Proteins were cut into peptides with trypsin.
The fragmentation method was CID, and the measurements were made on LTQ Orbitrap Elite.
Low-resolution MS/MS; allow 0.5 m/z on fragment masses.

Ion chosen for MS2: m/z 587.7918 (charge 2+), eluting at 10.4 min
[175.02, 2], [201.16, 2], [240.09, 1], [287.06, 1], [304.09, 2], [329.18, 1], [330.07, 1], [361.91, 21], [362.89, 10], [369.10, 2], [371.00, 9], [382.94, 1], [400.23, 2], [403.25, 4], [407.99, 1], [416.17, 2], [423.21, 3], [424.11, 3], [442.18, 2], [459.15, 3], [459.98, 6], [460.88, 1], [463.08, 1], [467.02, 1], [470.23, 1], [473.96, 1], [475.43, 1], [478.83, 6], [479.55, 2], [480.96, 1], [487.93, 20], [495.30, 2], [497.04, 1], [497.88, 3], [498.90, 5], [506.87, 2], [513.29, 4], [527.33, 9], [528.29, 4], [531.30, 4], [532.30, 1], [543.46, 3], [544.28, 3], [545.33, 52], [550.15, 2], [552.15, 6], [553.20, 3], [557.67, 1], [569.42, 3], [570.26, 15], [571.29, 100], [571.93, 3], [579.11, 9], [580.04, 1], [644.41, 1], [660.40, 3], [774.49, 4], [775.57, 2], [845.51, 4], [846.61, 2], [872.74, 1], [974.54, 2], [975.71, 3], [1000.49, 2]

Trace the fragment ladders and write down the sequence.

The neutral mass of the precursor (m/z 587.7918, 2+) is 1173.569 Da.

From the C-terminus, the y series, with water plus one proton (19.018) as its origin:
y1 175.02: +156.00 = R
y3 403.25: +228.23 = a gap consistent with D + L/I, or E + V, or M + P, or N + N
y4 531.30: +128.05 = K/Q
y5 660.40: +129.10 = E
y6 774.49: +114.09 = N
y7 845.51: +71.02 = A
y8 974.54: +129.03 = E
The gap from the last y ion to the whole peptide (MH+) is 200.04, which corresponds to a gap consistent with A + E, or C + P, or L/I + S, or T + V

b ions in order from the N-terminus, measured from a proton (1.007):
b2 201.16: +200.15 = a gap consistent with A + E, or C + P, or L/I + S, or T + V
b? 1000.49: +799.33 = an unresolved gap
Gap from the last b ion to MH+ - H2O: 156.08 = R

Partial sequence: [gap 200.15]EANE(K/Q)[gap 228.23]R.

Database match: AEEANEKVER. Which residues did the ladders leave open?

AE accounts for the 200.15 gap (calc. 200.080).
VE accounts for the 228.23 gap (calc. 228.111).
Total: 1173.563 Da calculated, 1173.569 Da from the precursor.

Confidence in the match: high
Assignments:
175.02 y1+
201.16 b2+
403.25 y3+
487.93 y8++
513.29 y4-H2O+
531.30 y4+
532.30 y4+ iso1
579.11 precursor-H2O++
660.40 y5+
774.49 y6+
775.57 y6+ iso1
845.51 y7+
846.61 y7+ iso1
974.54 y8+
1000.49 b9+